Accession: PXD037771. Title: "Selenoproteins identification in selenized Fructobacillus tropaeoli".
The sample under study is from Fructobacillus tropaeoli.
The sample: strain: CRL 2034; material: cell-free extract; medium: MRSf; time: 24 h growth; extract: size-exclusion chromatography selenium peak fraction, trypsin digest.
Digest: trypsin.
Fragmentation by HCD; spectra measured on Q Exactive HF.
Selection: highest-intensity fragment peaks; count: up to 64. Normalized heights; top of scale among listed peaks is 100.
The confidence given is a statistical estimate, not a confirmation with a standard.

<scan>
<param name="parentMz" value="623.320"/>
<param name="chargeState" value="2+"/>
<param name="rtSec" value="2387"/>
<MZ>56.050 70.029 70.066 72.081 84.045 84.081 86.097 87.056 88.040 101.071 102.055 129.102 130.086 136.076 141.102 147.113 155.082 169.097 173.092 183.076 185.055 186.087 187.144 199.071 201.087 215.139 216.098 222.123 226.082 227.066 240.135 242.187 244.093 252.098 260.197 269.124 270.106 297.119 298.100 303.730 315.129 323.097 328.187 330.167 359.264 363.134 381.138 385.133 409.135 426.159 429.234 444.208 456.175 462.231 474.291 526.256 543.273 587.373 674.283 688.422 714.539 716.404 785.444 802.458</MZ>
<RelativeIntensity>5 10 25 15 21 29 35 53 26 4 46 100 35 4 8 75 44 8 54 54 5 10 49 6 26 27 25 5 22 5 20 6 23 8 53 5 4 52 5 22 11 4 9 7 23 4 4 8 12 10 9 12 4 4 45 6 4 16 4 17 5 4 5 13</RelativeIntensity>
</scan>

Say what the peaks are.
147.113 y1+ +K
260.197 y2+ +L
359.264 y3+ +V
474.291 y4+ +D
587.373 y5+ +I
688.422 y6+ +T
802.458 y7+ +N
201.087 b2+ +EA
315.129 b3+ +N
129.102 y1-H2O+
130.086 y1-NH3+
242.187 y2-H2O+
785.444 y7-NH3+
183.076 b2-H2O+
297.119 b3-H2O+
298.100 b3-NH3+
426.159 b4-H2O+
102.055 a1+
173.092 a2+
186.087 int AN
187.144 int TI-CO
215.139 int TI
216.098 int NT
226.082 int NE-H2O
244.093 int NE
328.187 int IDV
330.167 int TID
429.234 int TIDV
444.208 int NTID
72.081 immonium V
84.045 immonium E-H2O
84.081 immonium K-NH3
86.097 immonium L/I
87.056 immonium N
88.040 immonium D

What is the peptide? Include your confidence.
EANENTIDVLK [99%]

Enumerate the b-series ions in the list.
b2 and b3.

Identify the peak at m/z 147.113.
It is y1+ at m/z 147.113: the last residue (K), charge 1+.